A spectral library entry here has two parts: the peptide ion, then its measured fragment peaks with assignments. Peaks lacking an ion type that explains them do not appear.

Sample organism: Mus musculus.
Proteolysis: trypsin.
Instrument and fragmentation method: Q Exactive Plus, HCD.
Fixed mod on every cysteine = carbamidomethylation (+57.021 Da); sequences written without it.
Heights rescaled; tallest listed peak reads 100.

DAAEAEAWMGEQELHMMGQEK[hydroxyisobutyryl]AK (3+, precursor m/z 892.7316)
110.071 23 imm(H)
129.102 21 y1-H2O
130.086 14 y1-NH3
147.113 25 y1
159.076 63 a2
159.092 41 imm(W)
173.092 18 int(AE-CO)
187.072 100 b2
201.088 57 int(AE)
218.151 17 y2
258.106 53 b3
272.126 48 int(AAE)
315.132 11 int(GEQ)
369.139 10 b4-H2O
387.153 16 b4
432.285 22 y3
458.196 15 b5
658.272 12 b7
746.404 22 y6
851.404 30 y14 2+
877.440 25 y7
916.922 29 y15 2+
1008.503 35 y8
1145.545 38 y9
1387.657 12 y11
1498.704 12 y12-NH3
Chance of being right: 90%